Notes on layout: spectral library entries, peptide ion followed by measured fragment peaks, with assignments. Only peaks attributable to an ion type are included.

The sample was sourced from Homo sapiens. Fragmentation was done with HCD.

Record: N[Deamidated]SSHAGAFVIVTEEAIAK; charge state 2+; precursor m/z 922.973
102.06 [172] (immonium E)
110.07 [811] (immonium H)
120.08 [287] (immonium F)
129.10 [631] (y1-H2O)
130.09 [390] (y1-NH3)
147.11 [672] (y1)
200.14 [166] (y2-H2O)
201.12 [199] (y2-NH3)
209.10 [182] (internal-HA)
218.15 [907] (y2)
225.10 [178] (internal-SH)
231.10 [171] (internal-TE)
331.23 [329] (y3)
360.14 [291] (internal-TEE)
399.16 [500] (a4)
402.27 [358] (y4)
409.15 [364] (b4-H2O)
427.16 [689] (b4)
431.18 [238] (internal-TEEA)
470.20 [271] (a5)
480.18 [204] (b5-H2O)
493.24 [232] (b10++)
498.19 [999] (b5)
531.31 [296] (y5)
542.78 [206] (b11++)
584.29 [310] (b12-H2O++)
626.25 [516] (b7)
643.33 [186] (y6-NH3)
648.81 [272] (b13-H2O++)
722.34 [263] (b14++)
761.40 [407] (y7)
773.32 [574] (b8)
778.42 [330] (y15++)
860.48 [382] (y8)
872.39 [705] (b9)
973.56 [353] (y9)
985.47 [600] (b10)
1072.63 [259] (y10)
1084.54 [486] (b11)
1219.69 [309] (y11)
1347.75 [640] (y13)
1418.79 [453] (y14)
1514.69 [212] (b15)
Est. probability: 99%